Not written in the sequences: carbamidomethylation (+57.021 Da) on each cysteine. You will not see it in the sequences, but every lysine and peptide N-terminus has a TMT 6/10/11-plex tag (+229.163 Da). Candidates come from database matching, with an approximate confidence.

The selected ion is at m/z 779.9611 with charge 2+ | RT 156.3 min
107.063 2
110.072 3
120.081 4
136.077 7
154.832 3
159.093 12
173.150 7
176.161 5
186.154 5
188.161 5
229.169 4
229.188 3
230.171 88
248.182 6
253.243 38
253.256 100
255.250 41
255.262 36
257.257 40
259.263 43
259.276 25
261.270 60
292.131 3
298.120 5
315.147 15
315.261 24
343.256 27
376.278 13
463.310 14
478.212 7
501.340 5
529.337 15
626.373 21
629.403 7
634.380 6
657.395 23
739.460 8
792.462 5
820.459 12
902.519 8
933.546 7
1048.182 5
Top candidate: IWQYIYSK
Estimated probability: 99%
Alternative assignments: nothing close
Precursor mass error: +7.4 ppm
Bond coverage: 7 of 7
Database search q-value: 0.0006
Protein's organism: Mytilus galloprovincialis
Order not fixed by the main ion series: none
Fragment annotation: y1 at 376.278, y2 at 463.310, y3 at 626.373, y4 at 739.460, y5 at 902.519, b1 at 343.256, b2 at 529.337, b3 at 657.395, b4 at 820.459, b5 at 933.546, a1 at 315.261, a2 at 501.340, a3 at 629.403, a4 at 792.462, int(WQY) at 478.212, Imm-Y at 136.077, Imm-W at 159.093, whole tag at 230.171

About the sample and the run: Sample origin: Mytilus galloprovincialis. Sample conditions: material: oocytes; multiplexed conditions: seawater control, DMSO 1.5 M, ethylene glycol 1.5 M, each cryoprotectant with flash freezing or monitored slow freezing; fraction: 8. enzyme=trypsin. Acquisition was done on LTQ Orbitrap Elite.